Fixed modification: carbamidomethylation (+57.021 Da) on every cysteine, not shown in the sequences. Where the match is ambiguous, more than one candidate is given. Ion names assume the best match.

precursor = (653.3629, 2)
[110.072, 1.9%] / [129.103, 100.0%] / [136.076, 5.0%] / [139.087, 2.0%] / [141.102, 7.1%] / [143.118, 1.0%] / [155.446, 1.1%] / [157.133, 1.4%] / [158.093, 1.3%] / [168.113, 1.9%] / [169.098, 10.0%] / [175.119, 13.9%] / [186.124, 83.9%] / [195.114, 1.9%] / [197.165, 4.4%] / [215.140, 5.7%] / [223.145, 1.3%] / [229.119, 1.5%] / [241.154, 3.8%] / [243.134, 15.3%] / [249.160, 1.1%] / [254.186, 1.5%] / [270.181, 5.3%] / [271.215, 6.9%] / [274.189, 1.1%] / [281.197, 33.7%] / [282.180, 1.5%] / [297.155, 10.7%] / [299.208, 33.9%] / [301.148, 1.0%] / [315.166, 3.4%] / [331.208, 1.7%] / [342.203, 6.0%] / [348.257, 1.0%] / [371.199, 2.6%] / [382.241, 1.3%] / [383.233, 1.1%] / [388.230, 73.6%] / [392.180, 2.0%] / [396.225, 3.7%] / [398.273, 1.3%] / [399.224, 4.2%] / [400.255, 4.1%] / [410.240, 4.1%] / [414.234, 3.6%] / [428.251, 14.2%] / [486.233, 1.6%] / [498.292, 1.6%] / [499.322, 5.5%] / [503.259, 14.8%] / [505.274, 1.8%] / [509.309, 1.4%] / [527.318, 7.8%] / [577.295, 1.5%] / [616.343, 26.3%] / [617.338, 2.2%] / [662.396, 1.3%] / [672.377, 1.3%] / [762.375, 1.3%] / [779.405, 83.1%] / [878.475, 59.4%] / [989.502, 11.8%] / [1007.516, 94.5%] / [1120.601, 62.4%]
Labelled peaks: {"175.12": "y1", "274.19": "y2", "331.21": "y3", "388.23": "y4", "503.26": "y5", "616.34": "y6", "779.41": "y7", "878.48": "y8", "1007.52": "y9", "1120.60": "y10", "186.12": "b2", "299.21": "b3", "428.25": "b4", "527.32": "b5", "158.09": "y1-NH3", "486.23": "y5-NH3", "762.38": "y7-NH3", "989.50": "y9-H2O", "168.11": "b2-H2O", "169.10": "b2-NH3", "281.20": "b3-H2O", "282.18": "b3-NH3", "410.24": "b4-H2O", "509.31": "b5-H2O", "672.38": "b6-H2O", "271.22": "a3", "400.26": "a4", "499.32": "a5", "215.14": "internal IE-CO", "229.12": "internal EV", "243.13": "internal IE", "342.20": "internal IEV", "392.18": "internal EVY", "136.08": "immonium Y"}
Matches:
  GKIEVYLDGGVR - 0.99
Elemental formula: C58H96N16O18
Share of listed intensity explained: 80%
Backbone bonds with an ion: 10 of 11
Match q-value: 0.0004
Organism: Homo sapiens
Precursor neutral mass: 1304.711 Da
Order taken from the database: G1-K2

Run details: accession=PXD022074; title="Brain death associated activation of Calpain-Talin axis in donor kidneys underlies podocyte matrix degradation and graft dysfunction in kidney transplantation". The sample was taken from Homo sapiens. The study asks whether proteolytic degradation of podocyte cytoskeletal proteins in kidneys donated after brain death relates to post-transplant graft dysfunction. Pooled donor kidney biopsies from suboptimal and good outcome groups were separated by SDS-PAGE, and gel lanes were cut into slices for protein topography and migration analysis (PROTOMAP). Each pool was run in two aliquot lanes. Sample conditions: run type: fraction series; material: kidney cortex biopsy, pooled; fraction: gel slice 16. Protease for the digest: trypsin. Instrument used: Q Exactive HF.